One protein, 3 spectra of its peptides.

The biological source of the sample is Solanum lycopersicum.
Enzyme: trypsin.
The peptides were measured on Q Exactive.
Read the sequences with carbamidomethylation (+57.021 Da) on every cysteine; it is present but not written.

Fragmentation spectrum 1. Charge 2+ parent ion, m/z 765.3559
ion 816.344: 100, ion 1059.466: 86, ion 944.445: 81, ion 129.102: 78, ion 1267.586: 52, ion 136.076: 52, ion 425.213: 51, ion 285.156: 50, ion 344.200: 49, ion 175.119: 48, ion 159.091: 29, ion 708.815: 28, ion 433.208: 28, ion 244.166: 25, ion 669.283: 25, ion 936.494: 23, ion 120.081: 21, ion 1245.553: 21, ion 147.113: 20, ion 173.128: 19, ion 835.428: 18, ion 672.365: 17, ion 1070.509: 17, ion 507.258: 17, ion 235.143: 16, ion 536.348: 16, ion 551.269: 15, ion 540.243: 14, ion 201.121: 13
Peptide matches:
* LGNWDKFEDSYR, 99%
Fragment annotation: y1 175.119; y3 425.213; y4 540.243; y5 669.283; y6 816.344; y7 944.445; y8 1059.466; y9 1245.553; y11++ 708.815; b3 285.156; imm F 120.081; imm Y 136.076; imm W 159.091

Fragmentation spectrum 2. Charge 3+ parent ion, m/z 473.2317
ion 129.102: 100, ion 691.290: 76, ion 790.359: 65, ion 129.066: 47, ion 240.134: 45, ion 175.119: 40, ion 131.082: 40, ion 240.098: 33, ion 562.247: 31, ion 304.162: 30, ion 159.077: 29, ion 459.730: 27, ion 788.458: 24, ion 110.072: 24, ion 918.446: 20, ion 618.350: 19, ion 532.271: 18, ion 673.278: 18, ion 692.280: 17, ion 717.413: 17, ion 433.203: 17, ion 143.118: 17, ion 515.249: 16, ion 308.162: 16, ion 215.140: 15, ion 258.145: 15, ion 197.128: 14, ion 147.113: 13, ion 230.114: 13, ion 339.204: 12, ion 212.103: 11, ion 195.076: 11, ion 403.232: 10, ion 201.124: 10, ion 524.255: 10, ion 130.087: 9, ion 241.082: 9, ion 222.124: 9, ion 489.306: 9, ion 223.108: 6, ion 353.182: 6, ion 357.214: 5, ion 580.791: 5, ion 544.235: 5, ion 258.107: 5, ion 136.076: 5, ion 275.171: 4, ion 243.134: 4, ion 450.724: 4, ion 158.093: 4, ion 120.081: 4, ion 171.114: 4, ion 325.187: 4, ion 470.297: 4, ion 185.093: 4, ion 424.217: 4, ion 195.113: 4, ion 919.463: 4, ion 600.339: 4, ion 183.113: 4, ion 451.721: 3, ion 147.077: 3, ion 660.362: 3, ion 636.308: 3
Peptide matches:
* EQIEKVEEEER, 99%
Fragment annotation: y1 175.119; y2 304.162; y3 433.203; y4 562.247; y5 691.290; y6 790.359; y7 918.446; y7++ 459.730; y8++ 524.255; y9++ 580.791; b2 258.107; y1-NH3 158.093; y4-H2O 544.235; y5-H2O 673.278; y7-H2O++ 450.724; y8-H2O++ 515.249; y10-NH3++ 636.308; b2-H2O 240.098; b2-NH3 241.082; b3-H2O 353.182; a2 230.114; internal IE-CO 215.140; internal EK-H2O 240.134; internal IE 243.134; internal EK 258.145; internal EKV-H2O 339.204; internal EKV 357.214; internal IEKV 470.297

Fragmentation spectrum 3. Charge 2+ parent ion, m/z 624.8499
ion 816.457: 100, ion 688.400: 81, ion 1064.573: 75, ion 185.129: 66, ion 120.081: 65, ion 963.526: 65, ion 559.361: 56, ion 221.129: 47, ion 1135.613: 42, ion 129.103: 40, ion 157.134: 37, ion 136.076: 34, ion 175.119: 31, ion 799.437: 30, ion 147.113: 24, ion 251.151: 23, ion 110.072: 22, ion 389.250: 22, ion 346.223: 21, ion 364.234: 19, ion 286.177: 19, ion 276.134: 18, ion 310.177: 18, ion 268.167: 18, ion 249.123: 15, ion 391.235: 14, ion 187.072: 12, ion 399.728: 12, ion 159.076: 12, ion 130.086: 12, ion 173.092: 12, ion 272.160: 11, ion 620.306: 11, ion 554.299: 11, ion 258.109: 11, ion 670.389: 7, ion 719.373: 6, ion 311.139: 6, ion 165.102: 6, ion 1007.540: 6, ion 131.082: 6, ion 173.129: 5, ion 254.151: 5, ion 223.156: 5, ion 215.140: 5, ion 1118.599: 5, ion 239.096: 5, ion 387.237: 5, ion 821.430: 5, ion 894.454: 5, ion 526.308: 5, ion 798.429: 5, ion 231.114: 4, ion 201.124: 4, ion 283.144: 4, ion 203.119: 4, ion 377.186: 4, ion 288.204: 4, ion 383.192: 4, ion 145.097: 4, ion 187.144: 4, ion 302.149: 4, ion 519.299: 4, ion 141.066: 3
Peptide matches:
* IATFQEGITIR, 99%
Fragment annotation: y1 175.119; y2 288.204; y3 389.250; y5 559.361; y6 688.400; y7 816.457; y8 963.526; y9 1064.573; y10 1135.613; b2 185.129; b3 286.177; y6-H2O 670.389; y7-NH3 799.437; y7-H2O++ 399.728; b3-H2O 268.167; a2 157.134; internal AT-CO 145.097; internal EG-CO 159.076; internal AT 173.092; internal EG 187.072; internal IT-CO 187.144; internal IT 215.140; internal TF-CO 221.129; internal TF-H2O 231.114; internal TF 249.123; internal GIT-H2O 254.151; internal QE 258.109; internal GIT 272.160; internal FQ 276.134; internal TFQ 377.186; imm F 120.081

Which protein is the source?
Glucosidase 2 subunit beta (LOC101257751, A0A3Q7JEU4).

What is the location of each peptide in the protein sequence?
IATFQEGITIR (144-154), EQIEKVEEEER (194-204), LGNWDKFEDSYR (550-561).

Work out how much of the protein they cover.
34 of 638 residues (5%).